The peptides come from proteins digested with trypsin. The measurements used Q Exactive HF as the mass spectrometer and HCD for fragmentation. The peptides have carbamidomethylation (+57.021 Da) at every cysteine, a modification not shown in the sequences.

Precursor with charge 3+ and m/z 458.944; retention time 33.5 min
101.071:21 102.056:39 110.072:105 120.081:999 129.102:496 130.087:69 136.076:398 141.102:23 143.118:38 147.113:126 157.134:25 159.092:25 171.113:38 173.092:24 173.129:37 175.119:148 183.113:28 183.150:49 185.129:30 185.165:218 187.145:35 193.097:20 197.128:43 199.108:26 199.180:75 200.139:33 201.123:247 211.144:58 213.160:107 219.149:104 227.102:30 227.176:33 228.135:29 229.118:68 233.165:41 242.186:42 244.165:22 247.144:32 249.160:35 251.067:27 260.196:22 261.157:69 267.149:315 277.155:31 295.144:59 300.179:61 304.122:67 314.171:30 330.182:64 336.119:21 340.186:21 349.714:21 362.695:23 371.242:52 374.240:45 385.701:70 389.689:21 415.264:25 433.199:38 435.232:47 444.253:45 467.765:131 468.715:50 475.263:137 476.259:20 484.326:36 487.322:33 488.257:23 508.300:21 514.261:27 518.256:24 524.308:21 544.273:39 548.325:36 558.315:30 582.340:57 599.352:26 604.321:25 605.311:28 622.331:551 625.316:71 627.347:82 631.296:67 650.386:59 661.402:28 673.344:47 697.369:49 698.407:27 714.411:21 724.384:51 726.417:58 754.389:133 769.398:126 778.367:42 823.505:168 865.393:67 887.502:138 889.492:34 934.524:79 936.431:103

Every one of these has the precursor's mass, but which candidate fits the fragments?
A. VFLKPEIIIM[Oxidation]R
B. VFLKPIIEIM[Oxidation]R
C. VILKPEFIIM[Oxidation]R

Option A. Match counts for b and y ions: 9 for A, 6 for B and 4 for C.

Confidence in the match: near certain, 99%
Peaks accounted for: 175.119 (y1), 435.232 (y3), 548.325 (y4), 661.402 (y5), 887.502 (y7), 444.253 (y7++), 508.300 (y8++), 247.144 (b2), 714.411 (b6), 371.242 (y3-CH4SO), 484.326 (y4-CH4SO), 823.505 (y7-CH4SO), 219.149 (a2), 340.186 (PEI internal), 102.056 (imm. E), 120.081 (imm. F)
Another precursor seems to contribute: DIIVASFSHMTR [z=3] - 229.118 (b2), 631.296 (y5), 778.367 (y6), 865.393 (y7), 936.431 (y8)